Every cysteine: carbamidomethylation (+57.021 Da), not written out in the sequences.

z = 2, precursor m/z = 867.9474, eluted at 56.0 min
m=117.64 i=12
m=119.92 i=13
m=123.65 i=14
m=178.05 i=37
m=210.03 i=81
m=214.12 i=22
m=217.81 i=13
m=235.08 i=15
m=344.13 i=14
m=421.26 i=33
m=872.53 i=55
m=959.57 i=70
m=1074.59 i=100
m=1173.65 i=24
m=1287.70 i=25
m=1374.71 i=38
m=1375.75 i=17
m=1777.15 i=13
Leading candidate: VNM(ox)SNVDSPLQIFVR (prob. 99%)
Mods: oxidation on M3
Theoretical neutral mass: 1733.8771 Da
Mass error: +1.8 ppm
Intensity explained: 66%
Bond coverage: 8 of 14
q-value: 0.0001
Residues the ladder does not order: V1-N2, P9-I12, F13-R15
Ion assignments:
- 214.12: b2+
- 235.08: internal M(ox)S
- 344.13: b3-NH3+
- 421.26: y3+
- 872.53: y7+
- 959.57: y8+
- 1074.59: y9+
- 1173.65: y10+
- 1287.70: y11+
- 1374.71: y12+

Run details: The digestion used trypsin. Mass spectrometer Q Exactive, fragmentation HCD.